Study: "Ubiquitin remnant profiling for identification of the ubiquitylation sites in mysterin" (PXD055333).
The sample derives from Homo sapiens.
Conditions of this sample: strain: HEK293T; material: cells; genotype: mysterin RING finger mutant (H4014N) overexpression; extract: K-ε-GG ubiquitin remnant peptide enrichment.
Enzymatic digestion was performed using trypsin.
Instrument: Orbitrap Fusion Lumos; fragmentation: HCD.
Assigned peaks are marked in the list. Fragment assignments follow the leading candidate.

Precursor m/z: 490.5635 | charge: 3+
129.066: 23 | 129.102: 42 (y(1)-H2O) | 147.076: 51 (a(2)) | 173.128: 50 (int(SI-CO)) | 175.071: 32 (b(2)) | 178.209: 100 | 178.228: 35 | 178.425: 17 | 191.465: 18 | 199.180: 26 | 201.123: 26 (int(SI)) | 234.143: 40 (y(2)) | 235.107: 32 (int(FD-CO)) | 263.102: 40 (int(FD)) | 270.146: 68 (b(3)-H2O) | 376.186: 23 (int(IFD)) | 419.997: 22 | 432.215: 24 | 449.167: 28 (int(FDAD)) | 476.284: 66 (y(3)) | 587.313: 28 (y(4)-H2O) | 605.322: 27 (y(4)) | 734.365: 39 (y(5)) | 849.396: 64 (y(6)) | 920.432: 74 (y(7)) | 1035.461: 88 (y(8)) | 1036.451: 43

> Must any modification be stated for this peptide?
Yes. To be listed: a diglycine remnant of ubiquitin on K10.

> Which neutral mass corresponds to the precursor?
In daltons, 1468.669, from (m/z − 1.00728) × 3.

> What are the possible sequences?
SSIFDADEEK[+114.0429]SK
Posterior probability: 99%

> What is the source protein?
ADP-ribosylation factor-binding protein GGA2 (GGA2, Q9UJY4), residues 182 to 193.

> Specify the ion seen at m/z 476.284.
At m/z 476.284: y(3), corresponding to the last 3 residues (KSK), charge 1+.